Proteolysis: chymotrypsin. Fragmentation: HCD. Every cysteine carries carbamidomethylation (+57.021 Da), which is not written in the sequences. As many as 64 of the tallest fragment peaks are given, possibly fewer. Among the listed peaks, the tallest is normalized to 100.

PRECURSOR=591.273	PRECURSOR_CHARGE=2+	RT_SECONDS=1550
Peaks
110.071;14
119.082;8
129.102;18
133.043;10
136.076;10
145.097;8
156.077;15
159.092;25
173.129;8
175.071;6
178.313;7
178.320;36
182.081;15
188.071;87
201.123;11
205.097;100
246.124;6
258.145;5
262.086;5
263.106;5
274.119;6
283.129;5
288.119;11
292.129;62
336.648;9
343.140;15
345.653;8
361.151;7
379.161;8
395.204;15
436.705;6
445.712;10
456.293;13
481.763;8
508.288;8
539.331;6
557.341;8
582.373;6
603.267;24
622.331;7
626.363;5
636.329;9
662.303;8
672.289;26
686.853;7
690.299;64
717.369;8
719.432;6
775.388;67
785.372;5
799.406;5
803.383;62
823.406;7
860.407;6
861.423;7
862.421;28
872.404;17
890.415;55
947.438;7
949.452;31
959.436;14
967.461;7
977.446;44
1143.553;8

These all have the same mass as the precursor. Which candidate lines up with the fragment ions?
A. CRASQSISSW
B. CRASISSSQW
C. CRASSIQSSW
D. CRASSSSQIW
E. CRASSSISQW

A, namely CRASQSISSW. The number of matched b and y ions is 10 for A, 2 for B, 7 for C, 2 for D and 2 for E.

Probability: 99%
Ions assigned: y1+ = 205.097 | y2+ = 292.129 | y3+ = 379.161 | b5+ = 603.267 | b6+ = 690.299 | b6++ = 345.653 | b7+ = 803.383 | b8+ = 890.415 | b8++ = 445.712 | b9+ = 977.446 | y2-H2O+ = 274.119 | y3-H2O+ = 361.151 | b6-H2O+ = 672.289 | b6-H2O++ = 336.648 | b7-H2O+ = 785.372 | b8-H2O+ = 872.404 | b8-H2O++ = 436.705 | b9-H2O+ = 959.436 | a1+ = 133.043 | a6+ = 662.303 | a7+ = 775.388 | a8+ = 862.421 | a9+ = 949.452 | internal SI-CO = 173.129 | internal SS = 175.071 | internal SI = 201.123 | Imm-W = 159.092